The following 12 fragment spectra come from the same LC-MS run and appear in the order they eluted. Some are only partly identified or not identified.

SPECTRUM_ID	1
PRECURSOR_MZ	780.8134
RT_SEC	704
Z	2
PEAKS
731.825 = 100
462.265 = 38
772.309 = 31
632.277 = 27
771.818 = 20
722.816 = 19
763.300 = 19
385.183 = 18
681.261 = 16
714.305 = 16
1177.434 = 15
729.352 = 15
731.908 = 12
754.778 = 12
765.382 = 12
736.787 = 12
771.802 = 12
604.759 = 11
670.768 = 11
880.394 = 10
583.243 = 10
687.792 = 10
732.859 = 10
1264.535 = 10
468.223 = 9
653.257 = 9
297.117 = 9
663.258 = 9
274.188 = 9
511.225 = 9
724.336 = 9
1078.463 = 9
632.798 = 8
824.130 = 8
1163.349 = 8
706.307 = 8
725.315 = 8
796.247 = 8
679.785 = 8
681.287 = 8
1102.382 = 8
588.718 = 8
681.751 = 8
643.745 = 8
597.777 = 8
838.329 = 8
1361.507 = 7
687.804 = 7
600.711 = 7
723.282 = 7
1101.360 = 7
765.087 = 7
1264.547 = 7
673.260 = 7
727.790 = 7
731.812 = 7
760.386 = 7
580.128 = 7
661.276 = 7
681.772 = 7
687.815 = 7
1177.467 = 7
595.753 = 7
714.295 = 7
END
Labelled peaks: 274.188 -> y2 | 462.265 -> y4 | 765.382 -> y7 | 880.394 -> y8 | 588.718 -> y10++ | 1361.507 -> y12 | 681.261 -> y12++ | 385.183 -> b4 | 796.247 -> b7 | 1078.463 -> y10-H3PO4 | 643.745 -> y11-H2O++ | 632.277 -> y12-H3PO4++ | 736.787 -> y13-NH3++ | 583.243 -> b6-H3PO4 | 731.825 -> prec-H3PO4++ | 771.802 -> prec-H2O++ | 772.309 -> prec-NH3++
Leading candidate: AQGQES(ph)DSSETSVR
Probability correct: 0.90

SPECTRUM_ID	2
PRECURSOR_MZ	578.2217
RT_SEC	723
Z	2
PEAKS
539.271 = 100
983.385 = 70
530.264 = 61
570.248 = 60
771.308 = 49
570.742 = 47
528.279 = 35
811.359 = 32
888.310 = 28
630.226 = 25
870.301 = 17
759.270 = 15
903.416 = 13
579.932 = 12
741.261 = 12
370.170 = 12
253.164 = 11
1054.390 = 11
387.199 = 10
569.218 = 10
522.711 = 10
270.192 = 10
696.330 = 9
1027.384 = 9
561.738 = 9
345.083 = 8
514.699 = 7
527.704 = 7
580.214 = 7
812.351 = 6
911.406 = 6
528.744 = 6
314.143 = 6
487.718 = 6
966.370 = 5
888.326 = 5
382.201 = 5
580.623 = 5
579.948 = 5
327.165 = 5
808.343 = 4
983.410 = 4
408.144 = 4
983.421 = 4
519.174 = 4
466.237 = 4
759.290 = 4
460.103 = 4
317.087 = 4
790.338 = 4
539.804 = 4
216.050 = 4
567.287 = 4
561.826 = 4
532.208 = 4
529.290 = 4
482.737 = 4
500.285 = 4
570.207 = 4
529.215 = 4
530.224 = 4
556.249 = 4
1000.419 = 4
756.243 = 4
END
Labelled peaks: 466.237 -> y3 | 567.287 -> y4 | 696.330 -> y5 | 811.359 -> y6 | 1054.390 -> y7 | 527.704 -> y7++ | 345.083 -> b2 | 460.103 -> b3 | 519.174 -> y7-NH3++ | 317.087 -> a2 | 569.218 -> prec-H2O++
Leading candidate: TY(ph)DETYQR
Probability correct: 0.85
Other contenders: T(ph)YDETYQR (0.05)
The doubt is over which residue is modified.

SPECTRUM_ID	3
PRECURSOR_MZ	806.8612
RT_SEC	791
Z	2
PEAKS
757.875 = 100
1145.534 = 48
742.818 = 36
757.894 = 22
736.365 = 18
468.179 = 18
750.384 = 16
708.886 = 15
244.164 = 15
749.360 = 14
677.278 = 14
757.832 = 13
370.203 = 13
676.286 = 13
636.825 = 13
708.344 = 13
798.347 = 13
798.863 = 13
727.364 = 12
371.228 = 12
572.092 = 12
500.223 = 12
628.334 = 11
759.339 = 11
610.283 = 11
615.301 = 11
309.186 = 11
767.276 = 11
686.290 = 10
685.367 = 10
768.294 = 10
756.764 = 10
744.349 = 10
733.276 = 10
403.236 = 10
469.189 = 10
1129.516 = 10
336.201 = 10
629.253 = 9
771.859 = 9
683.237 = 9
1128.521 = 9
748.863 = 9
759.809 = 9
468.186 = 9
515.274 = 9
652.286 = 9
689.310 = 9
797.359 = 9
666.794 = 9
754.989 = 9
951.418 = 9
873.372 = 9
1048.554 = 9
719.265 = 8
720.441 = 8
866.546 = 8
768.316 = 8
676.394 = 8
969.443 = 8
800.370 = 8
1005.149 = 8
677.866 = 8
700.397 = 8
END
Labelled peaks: 244.164 -> y2 | 628.334 -> y6 | 951.418 -> y8 | 1145.534 -> y10 | 742.818 -> y13++ | 468.186 -> b4 | 1128.521 -> y10-NH3 | 370.203 -> b4-H3PO4 | 800.370 -> b7-H2O | 676.286 -> b12-H2O++ | 757.875 -> prec-H3PO4++ | 798.347 -> prec-NH3++ | 1129.516 -> y10-NH3 isotope
Leading candidate: KGTT(ph)PPRS(ph)PEASPK
Probability correct: 0.75
Other contenders: KGT(ph)TPPRS(ph)PEASPK (0.10); KGTT(ph)PPRSPEAS(ph)PK (0.05)
The doubt is over which residue is modified.

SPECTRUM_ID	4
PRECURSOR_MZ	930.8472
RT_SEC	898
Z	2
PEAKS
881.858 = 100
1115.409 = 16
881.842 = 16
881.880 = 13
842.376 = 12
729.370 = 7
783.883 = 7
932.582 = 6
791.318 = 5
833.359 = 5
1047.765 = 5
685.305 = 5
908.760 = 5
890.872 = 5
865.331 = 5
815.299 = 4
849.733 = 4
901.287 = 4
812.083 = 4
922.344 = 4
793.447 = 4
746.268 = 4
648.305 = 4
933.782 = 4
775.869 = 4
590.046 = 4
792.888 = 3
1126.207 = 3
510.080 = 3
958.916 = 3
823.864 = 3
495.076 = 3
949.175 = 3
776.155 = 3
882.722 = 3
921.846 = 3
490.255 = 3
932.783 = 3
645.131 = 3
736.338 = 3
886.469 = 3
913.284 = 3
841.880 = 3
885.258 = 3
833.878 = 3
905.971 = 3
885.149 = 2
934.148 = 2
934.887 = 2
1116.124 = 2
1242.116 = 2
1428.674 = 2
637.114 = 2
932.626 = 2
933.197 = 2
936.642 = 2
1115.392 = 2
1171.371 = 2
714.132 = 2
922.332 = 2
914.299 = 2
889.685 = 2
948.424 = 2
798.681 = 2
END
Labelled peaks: 746.268 -> y6 | 913.284 -> y7 | 948.424 -> b9 | 1115.409 -> b10 | 648.305 -> y6-H3PO4 | 815.299 -> y7-H3PO4 | 881.858 -> prec-H3PO4++ | 921.846 -> prec-H2O++ | 922.332 -> prec-NH3++ | 922.344 -> prec-H2O++ isotope
Leading candidate: C(cam)QTSASLEAS(ph)QLTMS(ph)S
Probability correct: 0.15
Other contenders: C(cam)QTSASLEAS(ph)QLTMSS(ph) (0.15); C(cam)QTSASLEAS(ph)QLT(ph)MSS (0.05)
The doubt is over which residue is modified.

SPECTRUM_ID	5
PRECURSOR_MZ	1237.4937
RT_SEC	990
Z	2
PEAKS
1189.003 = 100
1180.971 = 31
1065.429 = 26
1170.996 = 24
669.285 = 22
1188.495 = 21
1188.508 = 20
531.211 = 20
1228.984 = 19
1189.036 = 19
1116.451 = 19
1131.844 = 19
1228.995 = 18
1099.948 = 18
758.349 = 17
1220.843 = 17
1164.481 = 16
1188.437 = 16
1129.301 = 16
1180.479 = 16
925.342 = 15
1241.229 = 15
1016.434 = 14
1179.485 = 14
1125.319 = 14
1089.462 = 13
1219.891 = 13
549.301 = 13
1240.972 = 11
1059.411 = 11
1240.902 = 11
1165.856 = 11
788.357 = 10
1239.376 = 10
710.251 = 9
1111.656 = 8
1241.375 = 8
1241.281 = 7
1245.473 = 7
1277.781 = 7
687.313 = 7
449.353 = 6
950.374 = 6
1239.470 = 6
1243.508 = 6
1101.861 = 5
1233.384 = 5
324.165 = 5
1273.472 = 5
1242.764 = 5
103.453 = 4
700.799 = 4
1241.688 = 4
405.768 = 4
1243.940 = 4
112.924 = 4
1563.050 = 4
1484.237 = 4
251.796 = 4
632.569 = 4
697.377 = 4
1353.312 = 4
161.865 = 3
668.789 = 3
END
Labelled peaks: 1059.411 -> y25++ | 1116.451 -> y27++ | 1180.479 -> y29++ | 531.211 -> b8 | 687.313 -> b10 | 788.357 -> b11 | 1016.434 -> b15 | 669.285 -> b10-H2O | 1188.508 -> prec-H3PO4++ | 1228.984 -> prec-NH3++ | 1180.971 -> y29++ isotope
Leading candidate: GGGAGGSSVGTGGGGTGGVGGGAGSEDS(ph)GDR
Probability correct: 0.30
Other contenders: GGGAGGSSVGTGGGGTGGVGGGAGS(ph)EDSGDR (0.20); GGGAGGSSVGTGGGGT(ph)GGVGGGAGSEDSGDR (0.10)
The doubt is over which residue is modified.

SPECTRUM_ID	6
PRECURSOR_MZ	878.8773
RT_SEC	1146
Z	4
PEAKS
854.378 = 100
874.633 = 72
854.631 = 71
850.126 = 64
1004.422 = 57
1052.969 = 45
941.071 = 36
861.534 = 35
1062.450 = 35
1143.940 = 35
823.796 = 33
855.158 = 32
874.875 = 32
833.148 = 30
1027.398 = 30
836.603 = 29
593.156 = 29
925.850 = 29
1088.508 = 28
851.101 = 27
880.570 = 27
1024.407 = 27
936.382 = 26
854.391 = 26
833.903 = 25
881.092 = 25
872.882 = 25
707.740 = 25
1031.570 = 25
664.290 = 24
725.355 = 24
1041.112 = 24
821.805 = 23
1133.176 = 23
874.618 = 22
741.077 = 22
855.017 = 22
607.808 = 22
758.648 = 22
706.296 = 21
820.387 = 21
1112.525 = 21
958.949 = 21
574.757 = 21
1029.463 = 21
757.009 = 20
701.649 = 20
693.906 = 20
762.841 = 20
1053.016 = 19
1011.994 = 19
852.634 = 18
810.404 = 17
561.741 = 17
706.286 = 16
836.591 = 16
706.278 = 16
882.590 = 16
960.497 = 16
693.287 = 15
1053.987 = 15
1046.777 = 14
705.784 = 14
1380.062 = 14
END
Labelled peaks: 693.287 -> y6 | 936.382 -> y8 | 705.784 -> y12++ | 1052.969 -> y18++ | 872.882 -> b17++ | 701.649 -> b20+++ | 854.378 -> prec-H3PO4++++ | 874.618 -> prec-NH3++++ | 706.286 -> y12++ isotope | 854.631 -> prec-H3PO4++++ isotope | 874.875 -> prec-NH3++++ isotope
Leading candidate: LGSAS(ph)SSHGSIQESHKASRDPS(ph)PIQDGNEDMK
Probability correct: 0.10
Other contenders: LGS(ph)ASSSHGSIQESHKASRDPS(ph)PIQDGNEDMK (0.05); LGSASS(ph)SHGSIQESHKASRDPS(ph)PIQDGNEDMK (0.05); LGSASSS(ph)HGSIQESHKASRDPS(ph)PIQDGNEDMK (0.05)
The doubt is over which residue is modified.

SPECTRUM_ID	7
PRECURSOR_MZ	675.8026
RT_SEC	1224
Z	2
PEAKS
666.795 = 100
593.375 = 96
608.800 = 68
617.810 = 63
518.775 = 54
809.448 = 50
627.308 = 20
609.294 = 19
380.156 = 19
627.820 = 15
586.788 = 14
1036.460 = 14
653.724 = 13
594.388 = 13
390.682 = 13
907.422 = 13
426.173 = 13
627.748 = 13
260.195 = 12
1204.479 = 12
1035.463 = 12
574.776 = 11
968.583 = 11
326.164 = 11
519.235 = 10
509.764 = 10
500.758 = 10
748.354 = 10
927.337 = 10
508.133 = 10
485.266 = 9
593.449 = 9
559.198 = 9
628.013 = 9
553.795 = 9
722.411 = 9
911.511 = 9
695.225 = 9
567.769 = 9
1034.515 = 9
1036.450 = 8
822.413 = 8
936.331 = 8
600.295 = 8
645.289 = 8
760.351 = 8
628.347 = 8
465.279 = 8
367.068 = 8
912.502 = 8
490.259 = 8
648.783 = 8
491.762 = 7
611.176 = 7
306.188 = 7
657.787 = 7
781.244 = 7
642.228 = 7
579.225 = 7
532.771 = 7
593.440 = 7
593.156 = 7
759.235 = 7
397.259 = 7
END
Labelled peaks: 260.195 -> y2 | 397.259 -> y3 | 593.375 -> y5 | 722.411 -> y6 | 809.448 -> y7 | 567.769 -> y10++ | 1204.479 -> b11 | 518.775 -> y10-H3PO4++ | 611.176 -> b6-H2O | 936.331 -> b9-H2O | 666.795 -> prec-H2O++
Leading candidate: ESS(ph)GTSEPVHLK
Probability correct: 0.70
Other contenders: ESSGT(ph)SEPVHLK (0.20)
The doubt is over which residue is modified.

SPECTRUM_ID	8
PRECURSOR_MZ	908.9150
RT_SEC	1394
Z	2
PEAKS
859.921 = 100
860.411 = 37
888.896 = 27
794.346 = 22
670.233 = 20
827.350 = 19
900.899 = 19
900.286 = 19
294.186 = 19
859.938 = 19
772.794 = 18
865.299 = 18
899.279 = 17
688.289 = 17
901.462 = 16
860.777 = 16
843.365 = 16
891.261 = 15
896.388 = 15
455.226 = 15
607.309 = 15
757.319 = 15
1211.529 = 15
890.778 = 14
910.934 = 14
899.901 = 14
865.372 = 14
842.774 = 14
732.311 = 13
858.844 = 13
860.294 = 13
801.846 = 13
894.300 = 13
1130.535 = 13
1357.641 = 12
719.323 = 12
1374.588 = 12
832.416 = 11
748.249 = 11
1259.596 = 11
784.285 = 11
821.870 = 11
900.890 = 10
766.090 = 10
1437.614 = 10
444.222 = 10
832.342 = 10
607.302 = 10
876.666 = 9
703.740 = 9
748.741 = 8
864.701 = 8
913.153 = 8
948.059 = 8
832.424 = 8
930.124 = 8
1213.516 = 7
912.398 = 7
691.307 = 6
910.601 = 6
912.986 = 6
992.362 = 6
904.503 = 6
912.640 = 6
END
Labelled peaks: 294.186 -> y2 | 607.309 -> y5 | 832.416 -> y7 | 1374.588 -> y11 | 801.846 -> y13++ | 843.365 -> y14-H2O++ | 444.222 -> b8-H3PO4++ | 827.350 -> b14-NH3++ | 859.921 -> prec-H3PO4++ | 899.901 -> prec-H2O++
Leading candidate: ITEVSC(cam)KS(ph)PQPESFK
Probability correct: 0.90

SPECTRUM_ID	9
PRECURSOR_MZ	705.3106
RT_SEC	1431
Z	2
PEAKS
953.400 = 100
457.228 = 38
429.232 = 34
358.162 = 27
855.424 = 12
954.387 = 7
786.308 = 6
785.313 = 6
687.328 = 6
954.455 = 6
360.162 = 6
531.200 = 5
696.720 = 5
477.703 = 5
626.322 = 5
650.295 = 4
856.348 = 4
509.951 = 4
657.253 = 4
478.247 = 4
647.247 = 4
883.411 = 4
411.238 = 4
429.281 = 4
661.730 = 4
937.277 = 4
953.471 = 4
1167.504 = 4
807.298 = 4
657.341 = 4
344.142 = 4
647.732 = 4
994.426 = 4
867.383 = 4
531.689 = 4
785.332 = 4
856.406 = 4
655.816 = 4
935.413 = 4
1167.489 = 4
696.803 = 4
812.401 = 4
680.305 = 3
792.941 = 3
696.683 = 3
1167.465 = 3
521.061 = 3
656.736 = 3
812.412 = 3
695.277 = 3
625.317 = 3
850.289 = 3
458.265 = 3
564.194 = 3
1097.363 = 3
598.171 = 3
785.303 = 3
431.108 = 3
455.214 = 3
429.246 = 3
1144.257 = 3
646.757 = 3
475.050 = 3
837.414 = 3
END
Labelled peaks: 785.303 -> y7 | 856.348 -> y8 | 953.400 -> y9 | 1167.489 -> y11 | 358.162 -> b3 | 457.228 -> b4 | 625.317 -> b6 | 687.328 -> y7-H3PO4 | 855.424 -> y9-H3PO4 | 429.232 -> a4 | 696.803 -> prec-NH3++ | 344.142 -> internal EDV
Leading candidate: IEDVPAPS(ph)TSADK
Probability correct: 0.40
Other contenders: IEDVPAPSTS(ph)ADK (0.35); IEDVPAPST(ph)SADK (0.15)
The doubt is over which residue is modified.

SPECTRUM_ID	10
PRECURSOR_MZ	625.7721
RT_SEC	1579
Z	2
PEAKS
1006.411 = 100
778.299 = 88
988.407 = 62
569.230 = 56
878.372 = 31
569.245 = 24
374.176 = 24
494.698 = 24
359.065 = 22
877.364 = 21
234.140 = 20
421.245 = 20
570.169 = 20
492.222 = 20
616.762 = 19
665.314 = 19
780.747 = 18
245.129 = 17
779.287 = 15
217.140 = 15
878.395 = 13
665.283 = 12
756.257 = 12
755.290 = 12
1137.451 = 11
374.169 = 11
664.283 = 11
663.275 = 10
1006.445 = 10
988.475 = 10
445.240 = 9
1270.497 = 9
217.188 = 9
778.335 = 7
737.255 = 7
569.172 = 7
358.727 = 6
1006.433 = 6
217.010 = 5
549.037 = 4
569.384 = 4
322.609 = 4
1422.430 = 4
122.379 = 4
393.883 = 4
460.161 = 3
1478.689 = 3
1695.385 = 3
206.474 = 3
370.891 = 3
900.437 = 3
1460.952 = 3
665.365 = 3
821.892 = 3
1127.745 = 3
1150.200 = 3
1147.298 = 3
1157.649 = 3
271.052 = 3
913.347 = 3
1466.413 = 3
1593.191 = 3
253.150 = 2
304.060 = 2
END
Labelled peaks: 234.140 -> y2 | 663.275 -> y5 | 778.299 -> y6 | 877.364 -> y7 | 1006.411 -> y8 | 1137.451 -> y9 | 569.230 -> y9++ | 245.129 -> b2 | 374.176 -> b3 | 988.407 -> y8-H2O | 494.698 -> y8-H2O++ | 217.140 -> a2 | 616.762 -> prec-H2O++ | 359.065 -> internal DY(ph)
Leading candidate: IMEVDY(ph)SVSK
Probability correct: 0.99

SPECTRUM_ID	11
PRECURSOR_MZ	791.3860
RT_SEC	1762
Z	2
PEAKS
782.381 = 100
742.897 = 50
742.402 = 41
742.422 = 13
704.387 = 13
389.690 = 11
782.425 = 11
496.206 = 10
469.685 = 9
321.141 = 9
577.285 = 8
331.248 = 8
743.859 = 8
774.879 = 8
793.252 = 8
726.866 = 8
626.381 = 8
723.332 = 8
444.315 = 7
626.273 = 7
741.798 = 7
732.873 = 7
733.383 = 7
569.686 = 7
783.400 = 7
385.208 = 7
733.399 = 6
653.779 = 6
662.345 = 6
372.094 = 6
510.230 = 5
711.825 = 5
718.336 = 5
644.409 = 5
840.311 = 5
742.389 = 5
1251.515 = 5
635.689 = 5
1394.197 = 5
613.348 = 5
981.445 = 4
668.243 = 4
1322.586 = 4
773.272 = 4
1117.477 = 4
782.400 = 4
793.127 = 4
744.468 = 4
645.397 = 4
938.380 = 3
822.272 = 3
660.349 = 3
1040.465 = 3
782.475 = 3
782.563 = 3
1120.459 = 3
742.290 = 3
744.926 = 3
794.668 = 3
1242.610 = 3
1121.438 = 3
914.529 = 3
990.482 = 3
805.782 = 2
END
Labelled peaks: 444.315 -> y4 | 644.409 -> y6 | 914.529 -> y9 | 726.866 -> y13++ | 668.243 -> b5 | 938.380 -> b8 | 469.685 -> b8++ | 1251.515 -> b11 | 626.273 -> b11++ | 1322.586 -> b12 | 718.336 -> b13++ | 626.381 -> y6-H2O | 822.272 -> b7-NH3 | 496.206 -> b9-H2O++ | 1040.465 -> b10-H3PO4 | 1120.459 -> b10-H2O | 1121.438 -> b10-NH3 | 577.285 -> b11-H3PO4++ | 742.402 -> prec-H3PO4++ | 782.381 -> prec-H2O++ | 385.208 -> internal AELA | 742.897 -> prec-H3PO4++ isotope
Leading candidate: ES(ph)QRSGNVAELALK
Probability correct: 0.55
Other contenders: ESQRS(ph)GNVAELALK (0.45)
The doubt is over which residue is modified.

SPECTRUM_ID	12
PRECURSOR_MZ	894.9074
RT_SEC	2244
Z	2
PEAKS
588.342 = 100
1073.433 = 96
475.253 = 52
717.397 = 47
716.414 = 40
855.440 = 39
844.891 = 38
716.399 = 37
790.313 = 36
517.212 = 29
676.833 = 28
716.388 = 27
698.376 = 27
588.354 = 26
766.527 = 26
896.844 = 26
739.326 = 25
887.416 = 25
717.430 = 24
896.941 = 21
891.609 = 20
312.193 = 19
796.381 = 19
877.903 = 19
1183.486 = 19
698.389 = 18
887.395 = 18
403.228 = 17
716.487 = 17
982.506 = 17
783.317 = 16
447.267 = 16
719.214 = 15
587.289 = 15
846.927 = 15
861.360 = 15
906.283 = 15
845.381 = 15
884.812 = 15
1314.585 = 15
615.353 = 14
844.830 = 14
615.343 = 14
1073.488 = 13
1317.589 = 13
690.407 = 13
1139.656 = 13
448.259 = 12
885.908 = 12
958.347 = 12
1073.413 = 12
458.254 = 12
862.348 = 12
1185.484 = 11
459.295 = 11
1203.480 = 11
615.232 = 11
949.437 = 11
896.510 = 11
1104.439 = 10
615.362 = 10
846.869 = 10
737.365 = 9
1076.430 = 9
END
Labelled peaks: 403.228 -> y3 | 790.313 -> y6 | 861.360 -> y7 | 1073.433 -> y9 | 1314.585 -> y11 | 739.326 -> y12++ | 312.193 -> b3 | 475.253 -> b4 | 588.342 -> b5 | 716.399 -> b6 | 1183.486 -> y10-H2O | 698.389 -> b6-H2O | 982.506 -> b9-NH3 | 885.908 -> prec-H2O++ | 615.353 -> internal PLYLQ
Leading candidate: TPLYLQPDAY(ph)GSLDR
Probability correct: 0.85

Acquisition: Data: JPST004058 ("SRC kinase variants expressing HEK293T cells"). Taxon: Homo sapiens. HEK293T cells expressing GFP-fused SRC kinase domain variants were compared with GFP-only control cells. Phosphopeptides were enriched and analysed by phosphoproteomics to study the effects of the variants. Recorded for this sample: strain: HEK293T; material: cell lysate; extract: TiO2 phosphopeptide enrichment. The digest was prepared with trypsin.